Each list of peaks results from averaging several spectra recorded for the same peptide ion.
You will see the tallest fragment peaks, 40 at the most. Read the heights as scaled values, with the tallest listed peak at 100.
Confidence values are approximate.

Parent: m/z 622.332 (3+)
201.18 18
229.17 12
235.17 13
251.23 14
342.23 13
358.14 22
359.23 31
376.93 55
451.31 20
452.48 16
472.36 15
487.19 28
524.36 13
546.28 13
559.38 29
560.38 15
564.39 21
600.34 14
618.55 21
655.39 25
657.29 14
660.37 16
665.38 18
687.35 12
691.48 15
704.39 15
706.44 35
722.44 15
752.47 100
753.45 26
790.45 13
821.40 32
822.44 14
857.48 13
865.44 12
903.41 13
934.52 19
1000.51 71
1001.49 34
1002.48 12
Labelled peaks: 524.36 (y4+), 655.39 (y5+ +M), 752.47 (y6+ +P), 376.93 (y6++), 865.44 (y7+ +L), 201.18 (b2+ +SL), 451.31 (b4+ +LH), 564.39 (b5+ +L), 665.38 (b6+ +T), 722.44 (b7+ +G), 1000.51 (b9+ +YD), 546.28 (b5-H2O+), 704.39 (b7-H2O+), 753.45 (y6+ isotope), 1001.49 (b9+ isotope)
Ranking:
1) SLLHLTGYDLPMEEL[Label:13C(6)]K (confidence 99%)
PTMs: a heavy SILAC label on L15; Calculated monoisotopic mass: 1863.9748 Da; Explained intensity: 50%; Bonds covered: 9 of 15; Source protein: Transketolase 1 (tktA, P27302); Residues: 73-88; Order not shown by the fragments: S1-L2, L3-H4, Y8-D9, E13-K16

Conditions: Organism: Escherichia coli. Tandem mass spectra were obtained by HCD. Low-resolution MS/MS; allow 0.5 m/z on fragment masses.